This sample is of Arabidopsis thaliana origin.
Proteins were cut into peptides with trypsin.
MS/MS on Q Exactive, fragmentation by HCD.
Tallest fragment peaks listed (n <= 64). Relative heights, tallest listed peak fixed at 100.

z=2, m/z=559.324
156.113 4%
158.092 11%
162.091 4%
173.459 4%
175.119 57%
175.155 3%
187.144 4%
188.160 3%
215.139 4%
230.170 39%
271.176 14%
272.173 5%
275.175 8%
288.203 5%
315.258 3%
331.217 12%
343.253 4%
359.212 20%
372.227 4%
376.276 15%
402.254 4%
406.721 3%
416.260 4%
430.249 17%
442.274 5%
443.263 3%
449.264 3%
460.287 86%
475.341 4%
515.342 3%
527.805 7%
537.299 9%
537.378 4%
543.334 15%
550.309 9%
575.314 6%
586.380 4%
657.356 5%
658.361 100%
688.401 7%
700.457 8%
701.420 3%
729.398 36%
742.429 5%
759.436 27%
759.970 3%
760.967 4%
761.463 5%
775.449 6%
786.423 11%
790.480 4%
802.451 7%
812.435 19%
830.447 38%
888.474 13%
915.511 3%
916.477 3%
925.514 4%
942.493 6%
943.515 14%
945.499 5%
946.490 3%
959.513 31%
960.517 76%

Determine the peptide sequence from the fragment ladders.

With a charge of 2+, the precursor at m/z 559.324 amounts to 1116.633 Da as a neutral molecule.

y series, read from the C-terminus, beginning at water plus a proton (19.018):
y1 175.119: +156.101 = R
y2 288.203: +113.084 = L/I
y4 460.287: +172.084 = maybe A + T; order not shown
y5 575.314: +115.027 = D
y6 688.401: +113.087 = L/I
y7 759.436: +71.035 = A
What remains between the final y ion and the whole peptide (MH+)? 358.20 = E with the terminal +229.16

With a proton (1.007) as the starting point, the b ladder from the N-terminus reads:
b1 359.212: +358.205 = E with the terminal +229.16
b2 430.249: +71.037 = A
b3 543.334: +113.085 = L/I
b4 658.361: +115.027 = D
b5 729.398: +71.037 = A
b6 830.447: +101.049 = T
Interval from the last b ion to the full peptide (MH+ less H2O): 269.18 = maybe L/I + R; order not shown

For the matched peptide, (tmt)-EALDATLR, the calculated mass is 1116.634 Da. Telling L from I takes more than these masses.

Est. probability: 99%
Explained peaks:
175.12: y1+
288.20: y2+
460.29: y4+
575.31: y5+
688.40: y6+
759.44: y7+
359.21: b1+
430.25: b2+
543.33: b3+
658.36: b4+
729.40: b5+
830.45: b6+
158.09: y1-NH3+
271.18: y2-NH3+
372.23: y3-NH3+
442.27: y4-H2O+
443.26: y4-NH3+
812.44: b6-H2O+
925.51: b7-H2O+
331.22: a1+
402.25: a2+
515.34: a3+
802.45: a6+
187.14: internal TL-CO
215.14: internal TL
230.17: tag ion